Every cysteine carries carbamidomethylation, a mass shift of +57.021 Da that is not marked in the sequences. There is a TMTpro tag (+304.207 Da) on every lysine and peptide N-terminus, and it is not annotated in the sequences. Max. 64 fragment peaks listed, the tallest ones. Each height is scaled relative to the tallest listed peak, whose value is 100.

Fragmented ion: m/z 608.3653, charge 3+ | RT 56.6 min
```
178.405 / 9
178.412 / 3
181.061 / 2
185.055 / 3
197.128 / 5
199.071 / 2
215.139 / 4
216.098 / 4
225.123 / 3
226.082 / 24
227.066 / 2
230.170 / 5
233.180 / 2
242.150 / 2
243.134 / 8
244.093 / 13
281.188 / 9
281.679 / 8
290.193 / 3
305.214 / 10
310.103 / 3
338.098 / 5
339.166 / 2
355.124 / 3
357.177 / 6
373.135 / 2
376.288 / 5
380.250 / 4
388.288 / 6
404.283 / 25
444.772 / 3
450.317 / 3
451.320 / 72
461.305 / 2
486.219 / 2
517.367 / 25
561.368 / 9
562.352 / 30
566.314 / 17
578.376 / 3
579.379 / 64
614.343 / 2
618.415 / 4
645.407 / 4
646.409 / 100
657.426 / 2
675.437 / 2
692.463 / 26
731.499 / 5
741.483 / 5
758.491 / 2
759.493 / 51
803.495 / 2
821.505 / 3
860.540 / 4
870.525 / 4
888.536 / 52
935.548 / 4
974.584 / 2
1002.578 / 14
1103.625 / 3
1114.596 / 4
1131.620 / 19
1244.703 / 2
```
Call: VLELENELQK
Match confidence: 0.99
Molecular formula: C69[13C]14H141N15[15N]4O25
Theoretical neutral mass: 1822.0697 Da
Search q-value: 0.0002
From protein: Huntingtin-interacting protein 1 (HIP1, O00291)
Peak identities: 646.409 b3+, 451.320 y1+, 579.379 y2+, 888.536 b5+, 759.493 b4+, 562.352 y2-NH3+, 692.463 y3+, 404.283 b1+, 517.367 b2+, 226.082 int. EN-H2O, 1131.620 b7+, 1002.578 b6+, 244.093 int. EN, 305.214 cleaved tag, 561.368 y2-H2O+, 243.134 int. LE, 281.679 y2-NH3++, 357.177 int. LEN, 741.483 b4-H2O+, 376.288 a1+, 731.499 a4+, 216.098 int. EN-CO, 618.415 a3+, 215.139 int. LE-CO, 870.525 b5-H2O+, 935.548 y5+, 860.540 a5+, 1114.596 b7-NH3+, 1103.625 a7+, 821.505 y4+, 290.193 y2++, 355.124 int. ENE-H2O, 225.123 int. LE-H2O, 373.135 int. ENE, 242.150 int. LQ, 974.584 a6+, 339.166 int. LEN-H2O, 486.219 int. ELEN, 803.495 y4-H2O+, 1244.703 b8+, 675.437 y3-NH3+

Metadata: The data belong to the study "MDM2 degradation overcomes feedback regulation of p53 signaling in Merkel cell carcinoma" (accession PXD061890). The sample analysed here came from Homo sapiens. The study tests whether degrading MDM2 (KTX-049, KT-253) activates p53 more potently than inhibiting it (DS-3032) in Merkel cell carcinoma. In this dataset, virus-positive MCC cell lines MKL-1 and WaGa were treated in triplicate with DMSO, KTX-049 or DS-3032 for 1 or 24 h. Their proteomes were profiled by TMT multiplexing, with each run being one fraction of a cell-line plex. Cells lysed in 8 M urea/EPPS, reduced (TCEP), alkylated (iodoacetamide), methanol-chloroform precipitated, trypsin digested, TMT labelled and fractionated; analysed on Orbitrap Fusion Lumos. Protease for the digest: trypsin. Instrument and fragmentation method: Orbitrap Fusion Lumos, HCD.